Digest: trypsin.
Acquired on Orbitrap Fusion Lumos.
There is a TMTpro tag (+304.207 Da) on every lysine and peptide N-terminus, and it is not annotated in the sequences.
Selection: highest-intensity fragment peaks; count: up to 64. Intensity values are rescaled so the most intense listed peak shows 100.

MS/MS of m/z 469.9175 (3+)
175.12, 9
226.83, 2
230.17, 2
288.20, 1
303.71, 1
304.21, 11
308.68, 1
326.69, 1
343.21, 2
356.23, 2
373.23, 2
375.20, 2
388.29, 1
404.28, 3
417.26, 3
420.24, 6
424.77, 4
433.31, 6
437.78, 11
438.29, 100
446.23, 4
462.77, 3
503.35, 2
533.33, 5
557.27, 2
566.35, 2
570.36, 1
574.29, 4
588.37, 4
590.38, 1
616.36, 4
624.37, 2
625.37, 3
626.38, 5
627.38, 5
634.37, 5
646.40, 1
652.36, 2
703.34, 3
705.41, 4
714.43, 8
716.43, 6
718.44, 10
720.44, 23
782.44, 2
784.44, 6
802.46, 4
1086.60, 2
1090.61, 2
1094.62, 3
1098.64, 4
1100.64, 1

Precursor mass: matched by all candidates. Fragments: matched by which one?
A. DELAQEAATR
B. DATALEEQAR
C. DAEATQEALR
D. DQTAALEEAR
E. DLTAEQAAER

Candidate E: DLTAEQAAER. Looking at matched b and y ions, we get 2 for A, 2 for B, 3 for C, 3 for D and 9 for E.

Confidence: 99%
Peak identities: 175.12 = y(1); 375.20 = y(3); 446.23 = y(4); 574.29 = y(5); 703.34 = y(6); 420.24 = b(1); 533.33 = b(2); 634.37 = b(3); 705.41 = b(4); 557.27 = y(5)-NH3; 616.36 = b(3)-H2O